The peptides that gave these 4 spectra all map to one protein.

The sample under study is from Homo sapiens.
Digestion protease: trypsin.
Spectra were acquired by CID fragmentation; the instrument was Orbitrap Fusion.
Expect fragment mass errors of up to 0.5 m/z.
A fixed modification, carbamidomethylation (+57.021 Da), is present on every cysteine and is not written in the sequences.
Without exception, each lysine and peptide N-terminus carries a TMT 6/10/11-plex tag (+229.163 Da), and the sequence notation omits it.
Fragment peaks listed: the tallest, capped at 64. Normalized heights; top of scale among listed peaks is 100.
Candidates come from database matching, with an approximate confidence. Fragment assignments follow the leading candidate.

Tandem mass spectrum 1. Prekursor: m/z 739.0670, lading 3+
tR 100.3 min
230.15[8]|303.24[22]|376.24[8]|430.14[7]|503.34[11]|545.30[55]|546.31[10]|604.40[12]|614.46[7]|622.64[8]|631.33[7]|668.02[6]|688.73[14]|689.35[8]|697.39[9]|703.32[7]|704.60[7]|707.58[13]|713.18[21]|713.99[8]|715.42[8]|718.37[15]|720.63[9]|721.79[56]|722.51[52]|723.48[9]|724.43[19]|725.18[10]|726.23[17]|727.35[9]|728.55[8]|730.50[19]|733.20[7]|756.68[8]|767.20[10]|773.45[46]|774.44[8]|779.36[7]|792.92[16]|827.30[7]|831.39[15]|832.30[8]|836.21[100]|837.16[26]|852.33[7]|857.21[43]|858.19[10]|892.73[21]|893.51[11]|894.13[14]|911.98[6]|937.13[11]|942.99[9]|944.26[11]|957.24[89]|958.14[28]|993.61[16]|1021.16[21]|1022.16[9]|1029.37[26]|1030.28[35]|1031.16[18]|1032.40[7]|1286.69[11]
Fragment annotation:
303.24 y2
503.34 y4
631.33 y5
730.50 y6
831.39 y7
1286.69 y12
721.79 y13++
779.36 y14++
836.21 y15++
545.30 b3
773.45 b5
792.92 b13++
857.21 b14++
892.73 b15++
957.24 b16++
1021.16 b17++
614.46 y5-NH3
733.20 precursor-H2O+++
546.31 b3 isotope
774.44 b5 isotope
832.30 y7 isotope
Top hit: SLDLDRGPSTLTVQAEQR
Reliability: 99%
Next best: none

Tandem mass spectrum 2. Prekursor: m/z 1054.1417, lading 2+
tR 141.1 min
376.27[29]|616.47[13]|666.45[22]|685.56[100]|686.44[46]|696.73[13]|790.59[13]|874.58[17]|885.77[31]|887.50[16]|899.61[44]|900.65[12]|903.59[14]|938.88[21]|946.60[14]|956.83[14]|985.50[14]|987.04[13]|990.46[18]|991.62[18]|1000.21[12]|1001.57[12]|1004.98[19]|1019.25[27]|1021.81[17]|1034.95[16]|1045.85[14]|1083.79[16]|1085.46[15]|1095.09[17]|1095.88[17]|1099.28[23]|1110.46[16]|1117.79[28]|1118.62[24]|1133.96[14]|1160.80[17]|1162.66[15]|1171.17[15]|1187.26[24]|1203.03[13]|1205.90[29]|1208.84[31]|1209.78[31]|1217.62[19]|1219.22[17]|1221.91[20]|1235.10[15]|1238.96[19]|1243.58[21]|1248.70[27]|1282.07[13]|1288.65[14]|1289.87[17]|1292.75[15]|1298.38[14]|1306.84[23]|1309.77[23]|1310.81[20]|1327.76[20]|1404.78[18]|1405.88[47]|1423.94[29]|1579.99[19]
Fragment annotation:
376.27 y1
685.56 y4
899.61 y6
1117.79 y8
616.47 b4
790.59 b6
903.59 b7
1208.84 b10
1309.77 b11
1404.78 y11 or b12-H2O
686.44 y4 isotope
900.65 y6 isotope
1118.62 y8 isotope
1310.81 b11 isotope
Top hit: SIVSSSISAFTLPVIK
Reliability: 99%
Next best: none

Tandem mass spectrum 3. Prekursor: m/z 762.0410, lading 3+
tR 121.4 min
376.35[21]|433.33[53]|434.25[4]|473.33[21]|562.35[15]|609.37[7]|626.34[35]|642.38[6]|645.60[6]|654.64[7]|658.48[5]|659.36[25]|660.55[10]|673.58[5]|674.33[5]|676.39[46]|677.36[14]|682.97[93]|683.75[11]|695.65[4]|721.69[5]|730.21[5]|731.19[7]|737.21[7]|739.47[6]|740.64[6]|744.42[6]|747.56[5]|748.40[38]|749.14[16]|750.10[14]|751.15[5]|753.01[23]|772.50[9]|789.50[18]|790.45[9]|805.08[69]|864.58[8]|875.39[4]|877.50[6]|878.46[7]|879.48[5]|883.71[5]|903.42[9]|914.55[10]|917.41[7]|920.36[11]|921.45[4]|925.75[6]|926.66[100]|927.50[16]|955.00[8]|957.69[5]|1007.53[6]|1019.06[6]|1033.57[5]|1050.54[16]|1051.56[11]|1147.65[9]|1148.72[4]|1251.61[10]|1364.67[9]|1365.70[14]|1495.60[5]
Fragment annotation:
376.35 y1
433.33 y2
562.35 y3
676.39 y4
789.50 y5
1033.57 y7
878.46 b6
1007.53 b7
1251.61 b9
626.34 b9++
1364.67 b10
682.97 b10++
1495.60 b11
748.40 b11++
805.08 b12++
926.66 b14++
955.00 b15++
658.48 y4-H2O
659.36 y4-NH3
772.50 y5-NH3
903.42 y6-NH3
739.47 b11-H2O++
917.41 b14-H2O++
434.25 y2 isotope
660.55 y4-NH3 isotope
677.36 y4 isotope
790.45 y5 isotope
879.48 b6 isotope
Top hit: MDSSVEEDELMLNEGK
Reliability: 99%
Next best: none

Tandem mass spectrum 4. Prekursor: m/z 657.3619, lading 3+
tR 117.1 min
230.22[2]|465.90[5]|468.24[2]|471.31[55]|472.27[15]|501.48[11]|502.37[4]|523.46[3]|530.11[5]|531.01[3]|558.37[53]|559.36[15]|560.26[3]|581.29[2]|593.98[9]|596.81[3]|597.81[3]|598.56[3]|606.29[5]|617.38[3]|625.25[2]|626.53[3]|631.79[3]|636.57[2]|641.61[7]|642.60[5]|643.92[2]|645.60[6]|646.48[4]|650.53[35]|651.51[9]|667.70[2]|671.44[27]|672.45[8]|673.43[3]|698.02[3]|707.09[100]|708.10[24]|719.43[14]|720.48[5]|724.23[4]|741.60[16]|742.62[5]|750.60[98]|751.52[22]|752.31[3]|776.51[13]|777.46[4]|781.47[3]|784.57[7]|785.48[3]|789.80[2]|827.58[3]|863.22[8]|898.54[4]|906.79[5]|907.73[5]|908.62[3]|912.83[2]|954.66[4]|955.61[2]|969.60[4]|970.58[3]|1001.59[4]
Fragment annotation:
471.31 y5
558.37 y6
671.44 y7
784.57 y8
969.60 y10
626.53 y14++
606.29 b4
719.43 b5
776.51 b6
1001.59 b9
501.48 b9++
593.98 b11++
650.53 b12++
707.09 b13++
750.60 b14++
898.54 b18++
741.60 b14-H2O++
472.27 y5 isotope
559.36 y6 isotope
672.45 y7 isotope
720.48 b5 isotope
777.46 b6 isotope
785.48 y8 isotope
970.58 y10 isotope
Top hit: SSMALGPGAGQLLSPGAAR
Reliability: 99%
Next best: none

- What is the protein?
  Transmembrane protein 200A (TMEM200A, Q86VY9).

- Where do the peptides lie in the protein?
  MDSSVEEDELMLNEGK (222-237), SIVSSSISAFTLPVIK (279-294), SSMALGPGAGQLLSPGAAR (361-379), SLDLDRGPSTLTVQAEQR (397-414).

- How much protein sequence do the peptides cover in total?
  Coverage 14% (69/491 residues).